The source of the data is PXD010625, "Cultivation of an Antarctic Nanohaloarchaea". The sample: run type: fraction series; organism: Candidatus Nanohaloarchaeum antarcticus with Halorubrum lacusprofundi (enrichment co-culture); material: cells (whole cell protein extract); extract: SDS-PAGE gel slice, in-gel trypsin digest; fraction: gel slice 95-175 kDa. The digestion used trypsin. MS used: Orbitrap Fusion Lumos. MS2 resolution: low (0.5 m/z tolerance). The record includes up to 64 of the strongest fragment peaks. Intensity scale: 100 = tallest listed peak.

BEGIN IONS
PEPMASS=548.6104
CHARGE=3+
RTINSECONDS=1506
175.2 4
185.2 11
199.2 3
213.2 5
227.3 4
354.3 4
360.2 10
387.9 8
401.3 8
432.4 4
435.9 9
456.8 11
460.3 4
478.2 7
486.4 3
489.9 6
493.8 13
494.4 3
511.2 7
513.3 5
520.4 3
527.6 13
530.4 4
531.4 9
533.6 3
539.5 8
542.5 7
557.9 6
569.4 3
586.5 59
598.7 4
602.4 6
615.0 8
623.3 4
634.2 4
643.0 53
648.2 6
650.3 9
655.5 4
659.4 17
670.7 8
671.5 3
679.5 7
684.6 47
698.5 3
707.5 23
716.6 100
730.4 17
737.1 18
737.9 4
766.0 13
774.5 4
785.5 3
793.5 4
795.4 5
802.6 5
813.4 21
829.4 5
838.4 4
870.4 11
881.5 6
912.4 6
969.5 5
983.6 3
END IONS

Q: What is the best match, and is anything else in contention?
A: LVM[Oxidation]IGQPDQEGRER
How sure: near certain

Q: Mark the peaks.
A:
175.2: y1
185.2: a2
213.2: b2
360.2: b3
435.9: b8++
460.3: y3
493.8: y8++
530.4: b5
557.9: y9++
586.5: y10++
643.0: y11++
670.7: b12++
707.5: y12-H2O++
716.6: y12++
766.0: y13++
774.5: y6
870.4: b8

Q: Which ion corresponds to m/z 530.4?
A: m/z 530.4 = b5; the first 5 residues (LVMIG), charge 1+.

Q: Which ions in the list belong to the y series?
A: y1, y3, y6, y8, y9, y10, y11, y12 and y13.